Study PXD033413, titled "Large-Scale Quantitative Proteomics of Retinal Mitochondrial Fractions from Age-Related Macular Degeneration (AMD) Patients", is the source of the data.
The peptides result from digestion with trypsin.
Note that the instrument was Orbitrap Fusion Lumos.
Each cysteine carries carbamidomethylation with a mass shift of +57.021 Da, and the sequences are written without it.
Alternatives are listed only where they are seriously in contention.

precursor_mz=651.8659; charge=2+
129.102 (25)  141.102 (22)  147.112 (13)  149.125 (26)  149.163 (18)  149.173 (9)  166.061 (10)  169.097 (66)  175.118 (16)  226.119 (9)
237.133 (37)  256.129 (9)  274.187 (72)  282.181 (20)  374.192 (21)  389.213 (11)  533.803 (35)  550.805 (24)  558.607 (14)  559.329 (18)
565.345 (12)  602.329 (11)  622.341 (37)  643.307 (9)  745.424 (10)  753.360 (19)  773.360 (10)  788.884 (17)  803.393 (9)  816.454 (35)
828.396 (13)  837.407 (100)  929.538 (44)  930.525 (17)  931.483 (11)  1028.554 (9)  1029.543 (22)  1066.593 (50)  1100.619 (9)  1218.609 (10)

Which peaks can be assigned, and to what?
175.118 [y(1)], 237.133 [b(2)], 274.187 [y(2)], 374.192 [b(3)], 389.213 [y(3)], 533.803 [y(9) 2+], 602.329 [y(10) 2+], 745.424 [y(6)], 816.454 [y(7)], 929.538 [y(8)], 1029.543 [b(9)], 1066.593 [y(9)]

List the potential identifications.
  VHHLALKDDVR: 99%

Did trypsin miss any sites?
1 found, after K7.

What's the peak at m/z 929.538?
The signal at m/z 929.538 is annotated y(8): the last 8 residues (LALKDDVR), charge 1+.

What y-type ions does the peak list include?
y1, y2, y3, y6, y7, y8, y9 and y10.

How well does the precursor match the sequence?
The m/z should be 651.8675 in theory, so the error is -2.4 ppm.